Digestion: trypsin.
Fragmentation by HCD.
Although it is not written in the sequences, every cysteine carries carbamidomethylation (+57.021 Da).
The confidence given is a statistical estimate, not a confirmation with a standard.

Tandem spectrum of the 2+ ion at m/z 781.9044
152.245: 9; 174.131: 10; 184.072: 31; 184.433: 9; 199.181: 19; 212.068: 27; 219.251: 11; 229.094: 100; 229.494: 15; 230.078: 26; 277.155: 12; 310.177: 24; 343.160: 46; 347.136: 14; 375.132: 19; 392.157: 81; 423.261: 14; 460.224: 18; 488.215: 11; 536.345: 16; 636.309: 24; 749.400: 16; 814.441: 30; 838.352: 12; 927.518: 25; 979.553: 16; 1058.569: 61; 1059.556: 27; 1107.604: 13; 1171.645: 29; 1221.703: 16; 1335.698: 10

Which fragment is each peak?
229.094 is b2; 392.157 is b3; 1058.569 is y8; 814.441 is y6; 1171.645 is y9; 212.068 is b2-NH3; 927.518 is y7; 310.177 is y2; 375.132 is b3-NH3; 536.345 is y4; 423.261 is y3; 277.155 is int(YI); 488.215 is b4-NH3

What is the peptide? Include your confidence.
NNYIMLYDLLYK
Assignment confidence: 99%

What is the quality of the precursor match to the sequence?
The m/z calculates to 781.8998, so the error is +5.9 ppm.